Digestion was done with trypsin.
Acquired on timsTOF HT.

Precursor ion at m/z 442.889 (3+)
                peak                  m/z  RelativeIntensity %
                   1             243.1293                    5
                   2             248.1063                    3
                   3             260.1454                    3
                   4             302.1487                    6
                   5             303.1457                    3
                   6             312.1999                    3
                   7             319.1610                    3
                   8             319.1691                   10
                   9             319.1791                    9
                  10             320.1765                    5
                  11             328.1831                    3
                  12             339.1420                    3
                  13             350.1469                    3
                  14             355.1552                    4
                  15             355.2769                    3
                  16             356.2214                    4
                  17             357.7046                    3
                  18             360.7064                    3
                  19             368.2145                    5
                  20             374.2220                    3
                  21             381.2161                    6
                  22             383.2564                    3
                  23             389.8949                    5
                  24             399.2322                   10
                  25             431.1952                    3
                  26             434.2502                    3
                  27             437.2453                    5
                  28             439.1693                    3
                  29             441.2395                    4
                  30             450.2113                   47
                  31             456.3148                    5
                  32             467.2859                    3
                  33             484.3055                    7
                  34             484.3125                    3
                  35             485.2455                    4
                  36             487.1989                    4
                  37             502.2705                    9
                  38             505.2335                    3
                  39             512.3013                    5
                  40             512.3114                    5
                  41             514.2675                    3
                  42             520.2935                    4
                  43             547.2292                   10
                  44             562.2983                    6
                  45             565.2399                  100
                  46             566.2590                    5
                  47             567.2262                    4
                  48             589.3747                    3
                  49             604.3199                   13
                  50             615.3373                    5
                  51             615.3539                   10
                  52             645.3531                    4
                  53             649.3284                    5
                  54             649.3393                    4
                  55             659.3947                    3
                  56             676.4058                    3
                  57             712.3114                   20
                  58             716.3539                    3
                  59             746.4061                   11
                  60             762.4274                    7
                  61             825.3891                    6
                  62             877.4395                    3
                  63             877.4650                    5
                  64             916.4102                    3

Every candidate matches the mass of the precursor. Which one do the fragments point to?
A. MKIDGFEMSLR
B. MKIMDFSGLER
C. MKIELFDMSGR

C.

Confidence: near certain, 99%
Peak annotations:
mz,ion
319.17,y3
450.21,y4
565.24,y5
712.31,y6
825.39,y7
260.15,b2
502.27,b4
615.35,b5
762.43,b6
877.44,b7
302.15,y3-NH3
547.23,y5-H2O
485.25,b4-NH3
243.13,b4-NH3²⁺
484.31,KIEL internal